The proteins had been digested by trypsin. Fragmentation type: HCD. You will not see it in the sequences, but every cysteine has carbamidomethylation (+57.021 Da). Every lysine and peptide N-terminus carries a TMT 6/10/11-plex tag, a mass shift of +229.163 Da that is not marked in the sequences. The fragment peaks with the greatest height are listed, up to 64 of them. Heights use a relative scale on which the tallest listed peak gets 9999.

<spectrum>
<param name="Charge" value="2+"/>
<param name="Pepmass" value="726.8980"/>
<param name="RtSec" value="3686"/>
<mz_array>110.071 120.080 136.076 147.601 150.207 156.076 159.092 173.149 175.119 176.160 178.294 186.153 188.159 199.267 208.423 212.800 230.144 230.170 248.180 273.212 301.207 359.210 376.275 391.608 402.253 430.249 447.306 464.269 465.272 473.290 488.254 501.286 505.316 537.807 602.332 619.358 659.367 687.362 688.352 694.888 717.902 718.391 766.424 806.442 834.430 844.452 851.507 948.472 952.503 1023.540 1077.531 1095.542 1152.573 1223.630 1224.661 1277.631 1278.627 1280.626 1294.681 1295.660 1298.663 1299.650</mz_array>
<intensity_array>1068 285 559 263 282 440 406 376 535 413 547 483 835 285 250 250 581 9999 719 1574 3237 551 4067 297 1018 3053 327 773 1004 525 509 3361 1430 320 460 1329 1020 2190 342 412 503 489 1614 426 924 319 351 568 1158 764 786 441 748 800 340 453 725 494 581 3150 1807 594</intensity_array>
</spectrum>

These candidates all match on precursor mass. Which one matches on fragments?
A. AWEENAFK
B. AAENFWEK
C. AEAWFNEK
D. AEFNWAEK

C, peptide AEAWFNEK.

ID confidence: 99%
Peak annotations:
120.08 immonium F
159.09 immonium W
230.17 intact tag
273.21 a1
301.21 b1
376.28 y1
402.25 a2
430.25 b2
473.29 a3
501.29 b3
505.32 y2
602.33 y3-NH3
619.36 y3
659.37 a4
687.36 b4
766.42 y4
834.43 b5
948.47 b6
952.50 y5
1023.54 y6
1152.57 y7